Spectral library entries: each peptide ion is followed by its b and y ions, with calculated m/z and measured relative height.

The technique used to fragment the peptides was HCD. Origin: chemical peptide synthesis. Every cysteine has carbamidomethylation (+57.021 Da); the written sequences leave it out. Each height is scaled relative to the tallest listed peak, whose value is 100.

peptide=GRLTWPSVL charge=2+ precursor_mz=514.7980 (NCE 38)
<pre>
897.494 8% b(8)
798.426 58% b(7)
711.394 4% b(6)
614.341 100% b(5)
428.262 24% b(4)
415.255 7% y(4)
399.716 1% b(7)^2+
356.200 5% b(6)^2+
327.214 4% b(3)
307.674 5% b(5)^2+
231.170 19% y(2)
214.130 7% b(2)
132.102 34% y(1)
</pre>

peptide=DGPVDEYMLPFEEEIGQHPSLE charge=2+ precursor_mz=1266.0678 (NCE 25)
<pre>
1624.785 3% y(14)
1511.701 37% y(13)
1414.649 2% y(12)
1267.580 3% y(11)
1264.555 2% b(11)
1208.554 3% y(21)^2+
1192.541 5% b(21)^2+
1180.044 6% y(20)^2+
1138.537 6% y(10)
1117.487 1% b(10)
1081.983 2% y(18)^2+
1020.434 100% b(9)
1009.495 5% y(9)
907.350 46% b(8)
880.452 8% y(8)
776.310 23% b(7)
767.368 22% y(7)
756.354 2% y(13)^2+
710.347 2% y(6)
613.246 13% b(6)
582.288 6% y(5)
484.204 9% b(5)
445.229 9% y(4)
369.177 7% b(4)
270.108 3% b(3)
</pre>

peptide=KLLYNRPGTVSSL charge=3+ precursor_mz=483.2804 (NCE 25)
<pre>
658.870 100% b(12)^2+
615.354 59% b(11)^2+
571.838 31% b(10)^2+
522.303 11% b(9)^2+
518.334 1% b(4)
394.742 2% b(6)^2+
355.270 1% b(3)
306.166 3% y(3)
242.186 3% b(2)
219.134 25% y(2)
132.102 32% y(1)
</pre>

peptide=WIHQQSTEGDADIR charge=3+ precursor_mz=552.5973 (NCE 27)
<pre>
1010.469 3% b(8)
963.438 4% y(9)
881.426 6% b(7)
876.406 12% y(8)
780.379 9% b(6)
775.358 45% y(7)
735.353 6% y(13)^2+
693.347 14% b(5)
684.794 1% b(12)^2+
678.811 7% y(12)^2+
646.315 100% y(6)
591.762 5% b(10)^2+
589.294 20% y(5)
565.288 7% b(4)
546.252 1% y(10)^2+
534.249 2% b(9)^2+
505.738 5% b(8)^2+
482.223 2% y(9)^2+
474.267 34% y(4)
441.217 6% b(7)^2+
438.707 5% y(8)^2+
437.230 11% b(3)
403.230 19% y(3)
390.693 10% b(6)^2+
388.183 3% y(7)^2+
347.177 9% b(5)^2+
323.661 3% y(6)^2+
300.171 4% b(2)
295.151 4% y(5)^2+
288.203 99% y(2)
283.148 4% b(4)^2+
237.637 2% y(4)^2+
175.119 9% y(1)
</pre>

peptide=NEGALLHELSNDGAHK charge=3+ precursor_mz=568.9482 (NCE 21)
<pre>
970.459 1% y(9)
795.897 7% y(15)^2+
731.376 100% y(14)^2+
728.332 3% y(7)
702.865 6% y(13)^2+
667.347 10% y(12)^2+
610.805 6% y(11)^2+
554.263 4% y(10)^2+
432.714 1% b(8)^2+
412.230 1% y(4)
372.151 3% b(4)
364.670 1% y(7)^2+
301.114 2% b(3)
244.093 23% b(2)
</pre>

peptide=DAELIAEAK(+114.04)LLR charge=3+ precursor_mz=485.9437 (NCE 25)
<pre>
1027.626 17% y(8)
914.542 100% y(7)
843.505 55% y(6)
742.362 4% b(7)
714.462 50% y(5)
670.898 3% y(11)^2+
643.425 30% y(4)
635.380 80% y(10)^2+
613.319 7% b(6)
570.859 78% y(9)^2+
542.282 10% b(5)
514.317 93% y(8)^2+
457.775 89% y(7)^2+
429.198 31% b(4)
422.256 17% y(6)^2+
401.287 39% y(3)
357.735 22% y(5)^2+
322.216 12% y(4)^2+
316.114 70% b(3)
288.203 29% y(2)
187.071 99% b(2)
175.119 31% y(1)
</pre>

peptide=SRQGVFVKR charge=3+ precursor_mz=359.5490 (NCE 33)
<pre>
675.357 17% b(6)
549.351 83% y(4)
528.289 52% b(5)
429.220 96% b(4)
402.282 73% y(3)
372.199 11% b(3)
303.214 55% y(2)
275.179 12% y(4)^2+
244.140 17% b(2)
215.114 5% b(4)^2+
201.645 5% y(3)^2+
175.119 100% y(1)
</pre>

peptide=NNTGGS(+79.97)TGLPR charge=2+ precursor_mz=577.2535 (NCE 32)
<pre>
925.414 32% y(9)
824.366 46% y(8)
767.345 11% y(7)
710.323 8% y(6)
543.325 23% y(5)
463.211 13% y(9)^2+
442.277 35% y(4)
385.256 8% y(3)
330.141 20% b(3)
272.172 100% y(2)
229.093 67% b(2)
175.119 37% y(1)
</pre>

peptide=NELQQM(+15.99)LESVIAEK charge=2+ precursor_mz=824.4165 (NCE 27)
<pre>
1404.740 15% y(12)
1372.678 1% b(12)
1301.641 7% b(11)
1291.656 47% y(11)
1188.557 5% b(10)
1163.598 68% y(10)
1089.488 3% b(9)
1035.539 45% y(9)
1002.456 6% b(8)
888.504 39% y(8)
873.413 6% b(7)
775.420 38% y(7)
767.395 3% y(13)^2+
760.329 11% b(6)
702.874 53% y(12)^2+
646.377 36% y(6)
613.294 12% b(5)
582.302 14% y(10)^2+
559.345 10% y(5)
485.235 21% b(4)
460.277 43% y(4)
357.177 79% b(3)
347.193 73% y(3)
276.155 19% y(2)
244.093 100% b(2)
147.113 16% y(1)
</pre>

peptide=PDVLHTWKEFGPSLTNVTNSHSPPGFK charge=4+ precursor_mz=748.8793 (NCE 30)
<pre>
1310.653 8% b(11)
1170.590 8% y(11)
1072.542 19% y(20)^2+
1071.522 36% y(10)
1008.495 8% y(19)^2+
970.474 25% y(9)
943.973 19% y(18)^2+
927.477 9% y(25)^3+
911.960 23% b(16)^2+
900.445 9% b(25)^3+
894.454 17% y(24)^3+
870.439 43% y(17)^2+
856.759 21% y(23)^3+
856.431 25% y(8)
849.425 21% b(7)
841.928 47% y(16)^2+
816.736 6% b(22)^3+
811.073 21% y(22)^3+
777.390 15% y(21)^3+
769.399 23% y(7)
749.886 19% y(14)^2+
715.364 15% y(20)^3+
693.344 26% y(13)^2+
663.346 9% b(6)
655.830 21% b(11)^2+
642.820 6% y(12)^2+
632.340 47% y(6)
627.319 19% b(10)^2+
562.298 28% b(5)
561.621 38% y(16)^3+
553.785 26% b(9)^2+
545.308 100% y(5)
536.265 8% y(10)^2+
489.264 19% b(8)^2+
448.255 9% y(4)
428.719 8% y(8)^2+
425.239 17% b(4)
312.155 62% b(3)
294.181 4% y(2)
213.087 51% b(2)
147.113 25% y(1)
</pre>

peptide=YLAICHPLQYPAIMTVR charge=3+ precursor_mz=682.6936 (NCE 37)
<pre>
1425.767 7% y(12)
1288.708 100% y(11)
1191.655 15% y(10)
1096.561 10% b(9)
1078.571 24% y(9)
950.513 27% y(8)
885.463 13% y(15)^2+
787.449 84% y(7)
758.365 7% b(6)
713.387 8% y(12)^2+
690.397 28% y(6)
619.360 22% y(5)
506.276 20% y(4)
394.228 14% y(7)^2+
375.235 12% y(3)
348.192 14% b(3)
277.155 43% b(2)
175.119 55% y(1)
</pre>

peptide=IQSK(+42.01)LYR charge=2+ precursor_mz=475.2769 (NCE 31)
<pre>
836.462 30% y(6)
708.404 100% y(5)
621.372 9% y(4)
451.266 9% y(3)
418.735 2% y(6)^2+
338.182 12% y(2)
242.150 13% b(2)
175.119 9% y(1)
</pre>